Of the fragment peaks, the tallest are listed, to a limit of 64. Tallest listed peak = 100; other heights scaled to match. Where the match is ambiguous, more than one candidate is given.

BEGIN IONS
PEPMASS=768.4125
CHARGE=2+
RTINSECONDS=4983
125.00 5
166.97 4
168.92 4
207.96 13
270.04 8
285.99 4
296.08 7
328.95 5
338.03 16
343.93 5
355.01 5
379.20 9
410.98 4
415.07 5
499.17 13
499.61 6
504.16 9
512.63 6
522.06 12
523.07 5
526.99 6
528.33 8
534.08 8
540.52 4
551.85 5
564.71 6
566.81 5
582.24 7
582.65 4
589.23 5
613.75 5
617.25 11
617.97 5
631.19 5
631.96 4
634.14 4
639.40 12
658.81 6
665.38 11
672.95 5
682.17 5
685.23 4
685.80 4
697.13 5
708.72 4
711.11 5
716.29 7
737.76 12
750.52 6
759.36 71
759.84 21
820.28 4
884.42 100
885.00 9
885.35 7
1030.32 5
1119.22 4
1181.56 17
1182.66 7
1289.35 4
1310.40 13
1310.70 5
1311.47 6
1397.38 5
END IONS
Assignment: QPEPSLPAVTVNGAR [99%]
Modified residues: none | Molecular formula: C66H110N20O22 | Monoisotopic mass: 1534.8104 Da | Mass error: +0.1 ppm | Intensity explained: 49% | Backbone bonds with an ion: 5 of 14 | Source protein: Outer membrane receptor, TonB dependent (fhuE, Q0K0L0) | Organism: Cupriavidus necator | Measured neutral mass: 1534.810 Da
Peak assignments:
mz,ion
617.25,y6+
716.29,y7+
884.42,y9+
1181.56,y12+
1310.70,y13+
355.01,b3+
820.28,b8+
285.99,y3-NH3+
207.96,b2-H2O+
338.03,b3-NH3+
522.06,b5-NH3+
634.14,b6-H2O+
499.17,y5-NH3+ or y10++
759.36,p-H2O++
523.07,b5-NH3+ M+1
1182.66,y12+ M+1

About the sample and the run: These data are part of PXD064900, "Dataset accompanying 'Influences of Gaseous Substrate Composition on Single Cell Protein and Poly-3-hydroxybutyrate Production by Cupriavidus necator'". The sample material stems from Cupriavidus necator H16. Sample details: strain: H16 (ATCC 17699); material: cell pellet; medium: defined minimal medium DSM 55 modified. Protease used: trypsin. Spectrometer: Orbitrap Fusion Lumos. Low-resolution MS/MS; allow 0.5 m/z on fragment masses.